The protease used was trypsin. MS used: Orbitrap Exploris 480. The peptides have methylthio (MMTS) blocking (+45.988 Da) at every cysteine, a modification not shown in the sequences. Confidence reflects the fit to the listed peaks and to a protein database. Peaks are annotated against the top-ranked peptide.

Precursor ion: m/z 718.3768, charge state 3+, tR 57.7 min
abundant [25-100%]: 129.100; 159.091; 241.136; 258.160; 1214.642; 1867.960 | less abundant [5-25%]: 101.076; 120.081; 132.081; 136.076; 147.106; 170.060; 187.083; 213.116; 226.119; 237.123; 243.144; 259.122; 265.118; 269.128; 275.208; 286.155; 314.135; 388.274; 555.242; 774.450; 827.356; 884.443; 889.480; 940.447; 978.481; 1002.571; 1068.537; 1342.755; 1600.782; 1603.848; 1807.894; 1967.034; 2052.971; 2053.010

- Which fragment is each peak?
  y2 275.208, y6 774.450, y7 889.480, y8 1002.571, y10 1214.642, y13 1603.848, y15 1867.960, y16 1967.034, b2 286.155, a2 258.160, internal TY-CO 237.123, internal NK 243.144, internal TY 265.118, imm F 120.081, imm Y 136.076, imm W 159.091

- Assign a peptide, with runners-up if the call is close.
  WVTYFNKPDIDAWELKK
Confidence: high

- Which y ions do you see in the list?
  y2, y6, y7, y8, y10, y13, y15 and y16.